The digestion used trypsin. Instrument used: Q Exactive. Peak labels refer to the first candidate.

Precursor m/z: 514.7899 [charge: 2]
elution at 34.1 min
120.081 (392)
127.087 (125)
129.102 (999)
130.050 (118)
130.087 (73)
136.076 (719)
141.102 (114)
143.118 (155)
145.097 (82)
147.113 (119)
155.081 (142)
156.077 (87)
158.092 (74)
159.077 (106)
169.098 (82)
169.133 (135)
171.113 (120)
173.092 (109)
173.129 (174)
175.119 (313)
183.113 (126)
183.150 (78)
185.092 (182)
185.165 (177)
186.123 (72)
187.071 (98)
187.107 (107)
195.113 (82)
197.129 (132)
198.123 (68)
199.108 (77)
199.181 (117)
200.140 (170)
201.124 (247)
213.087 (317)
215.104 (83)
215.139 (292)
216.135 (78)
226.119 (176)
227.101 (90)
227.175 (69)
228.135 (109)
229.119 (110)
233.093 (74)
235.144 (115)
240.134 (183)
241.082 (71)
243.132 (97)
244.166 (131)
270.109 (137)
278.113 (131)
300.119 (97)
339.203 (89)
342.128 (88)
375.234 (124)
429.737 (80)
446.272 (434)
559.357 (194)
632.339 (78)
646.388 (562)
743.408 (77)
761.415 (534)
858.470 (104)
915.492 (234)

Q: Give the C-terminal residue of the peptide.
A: The residue is arginine (R).

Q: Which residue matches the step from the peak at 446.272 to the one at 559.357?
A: The peaks are 113.085 apart, matching leucine or isoleucine (L/I) with residue mass 113.084.

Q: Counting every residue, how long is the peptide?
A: The peptide has 10 residues.

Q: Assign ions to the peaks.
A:
175.119 y1
375.234 y3
446.272 y4
559.357 y5
646.388 y6
761.415 y7
858.470 y8
429.737 y8^2
915.492 y9
171.113 b2
158.092 y1-NH3
743.408 y7-H2O
143.118 a2
270.109 internal GPD
300.119 internal PDS

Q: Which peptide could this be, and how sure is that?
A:
#1 LGPDSLASLR (prob. 99%)

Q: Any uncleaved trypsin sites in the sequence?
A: No site was missed.